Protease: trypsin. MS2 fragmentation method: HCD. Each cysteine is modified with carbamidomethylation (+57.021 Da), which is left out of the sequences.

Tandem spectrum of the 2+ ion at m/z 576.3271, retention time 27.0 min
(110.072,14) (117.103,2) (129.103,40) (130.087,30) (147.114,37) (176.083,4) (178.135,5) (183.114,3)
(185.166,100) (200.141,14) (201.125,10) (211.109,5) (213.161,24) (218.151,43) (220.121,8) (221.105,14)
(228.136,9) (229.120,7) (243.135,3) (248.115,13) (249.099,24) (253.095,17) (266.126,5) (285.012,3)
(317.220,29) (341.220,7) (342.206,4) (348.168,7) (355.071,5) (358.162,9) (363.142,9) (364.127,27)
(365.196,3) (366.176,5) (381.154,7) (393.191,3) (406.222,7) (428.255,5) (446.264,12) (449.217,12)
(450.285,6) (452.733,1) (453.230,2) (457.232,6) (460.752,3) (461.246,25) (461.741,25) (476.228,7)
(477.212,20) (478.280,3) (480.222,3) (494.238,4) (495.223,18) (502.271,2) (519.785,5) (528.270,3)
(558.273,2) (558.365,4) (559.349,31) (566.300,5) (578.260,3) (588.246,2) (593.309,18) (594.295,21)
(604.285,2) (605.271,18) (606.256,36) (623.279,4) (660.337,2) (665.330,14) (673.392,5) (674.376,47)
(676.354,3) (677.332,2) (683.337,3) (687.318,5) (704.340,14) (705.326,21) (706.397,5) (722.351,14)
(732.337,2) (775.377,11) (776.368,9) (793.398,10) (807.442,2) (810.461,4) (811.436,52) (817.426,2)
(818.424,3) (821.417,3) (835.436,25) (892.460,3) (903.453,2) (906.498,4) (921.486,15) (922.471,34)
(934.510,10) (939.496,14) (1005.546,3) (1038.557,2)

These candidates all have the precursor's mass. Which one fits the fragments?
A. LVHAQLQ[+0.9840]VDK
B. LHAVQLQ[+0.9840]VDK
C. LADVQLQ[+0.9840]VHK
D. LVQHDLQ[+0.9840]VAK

LVQHDLQ[+0.9840]VAK (D).

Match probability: 99%
Identified fragments: 110.072 -> imm H, 129.103 -> y1-H2O, 130.087 -> y1-NH3, 147.114 -> y1, 185.166 -> a2, 200.141 -> y2-H2O, 201.125 -> y2-NH3, 213.161 -> b2, 218.151 -> y2, 228.136 -> VQ internal, 229.120 -> DL internal, 243.135 -> LQ[+0.9840] internal, 253.095 -> HD internal, 266.126 -> QH internal, 317.220 -> y3, 341.220 -> b3, 342.206 -> LQ[+0.9840]V internal, 358.162 -> DLQ[+0.9840] internal, 365.196 -> VQH internal, 381.154 -> QHD internal, 406.222 -> y7(2+), 428.255 -> y4-H2O, 446.264 -> y4, 450.285 -> a4, 457.232 -> DLQ[+0.9840]V internal, 461.741 -> y8-NH3(2+), 478.280 -> b4, 480.222 -> VQHD internal, 494.238 -> QHDL internal, 495.223 -> HDLQ[+0.9840] internal, 519.785 -> y9(2+), 559.349 -> y5, 593.309 -> b5, 674.376 -> y6, 706.397 -> b6, 807.442 -> a7, 811.436 -> y7, 817.426 -> b7-H2O, 835.436 -> b7, 921.486 -> y8-H2O, 922.471 -> y8-NH3, 934.510 -> b8, 939.496 -> y8, 1005.546 -> b9, 1038.557 -> y9